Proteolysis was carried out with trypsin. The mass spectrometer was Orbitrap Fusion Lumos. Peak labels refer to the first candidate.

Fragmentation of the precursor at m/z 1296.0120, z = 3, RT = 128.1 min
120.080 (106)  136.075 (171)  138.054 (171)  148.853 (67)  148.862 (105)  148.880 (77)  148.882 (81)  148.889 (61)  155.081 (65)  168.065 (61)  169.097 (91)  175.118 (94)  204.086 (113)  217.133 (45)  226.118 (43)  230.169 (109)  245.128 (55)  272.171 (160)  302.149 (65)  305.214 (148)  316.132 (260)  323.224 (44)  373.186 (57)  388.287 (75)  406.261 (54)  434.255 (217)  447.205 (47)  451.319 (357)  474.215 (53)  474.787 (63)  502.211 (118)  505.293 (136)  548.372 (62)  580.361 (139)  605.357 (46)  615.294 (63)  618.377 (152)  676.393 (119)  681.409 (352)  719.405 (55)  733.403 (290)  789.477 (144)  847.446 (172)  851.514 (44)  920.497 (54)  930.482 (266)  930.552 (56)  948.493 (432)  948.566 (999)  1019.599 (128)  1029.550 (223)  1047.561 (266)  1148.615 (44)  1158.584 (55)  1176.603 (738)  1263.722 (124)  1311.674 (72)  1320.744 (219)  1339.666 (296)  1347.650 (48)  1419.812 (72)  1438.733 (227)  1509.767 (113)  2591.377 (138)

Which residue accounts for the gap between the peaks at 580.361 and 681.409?
The residue mass of threonine (T) is 101.048, which matches the gap of 101.048.

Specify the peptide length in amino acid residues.
The peptide is 30 residues long.

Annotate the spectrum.
mz,ion
451.32,y1
580.36,y2
681.41,y3
851.51,y5
948.57,y6
474.79,y6 2+
1019.60,y7
1263.72,y9
1320.74,y10
1419.81,y11
434.26,b1
505.29,b2
618.38,b3
733.40,b4
847.45,b5
948.49,b6
1047.56,b7
1176.60,b8
1339.67,b9
1438.73,b10
1509.77,b11
930.55,y6-H2O
930.48,b6-H2O
1029.55,b7-H2O
1158.58,b8-H2O
406.26,a1
920.50,a6
1148.62,a8
1311.67,a9
155.08,internal GP
169.10,internal PA
217.13,internal PF-CO
226.12,internal APG
245.13,internal PF
302.15,internal GPF
316.13,internal PAM(ox)
373.19,internal GPFA
447.21,internal M(ox)WL
502.21,internal PAM(ox)W
615.29,internal PAM(ox)WL
120.08,immonium F
136.08,immonium Y
305.21,whole tag

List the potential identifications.
(tmtpro)-EALDNTVEYVAQNTPAM(ox)WLVGPFAPGITEK(tmtpro)
Conf.: high, 99%
Alternatives: none close

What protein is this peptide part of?
Perilipin-3 (Plin3, Q9DBG5), residues 403 to 432.

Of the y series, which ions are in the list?
y1, y2, y3, y5, y6, y7, y9, y10 and y11.

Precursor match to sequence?
Using the theoretical m/z of 1296.0125, one obtains an error of -0.4 ppm.

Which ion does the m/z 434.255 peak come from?
You are looking at b1 at m/z 434.255, which corresponds to the first residue (E), charge 1+.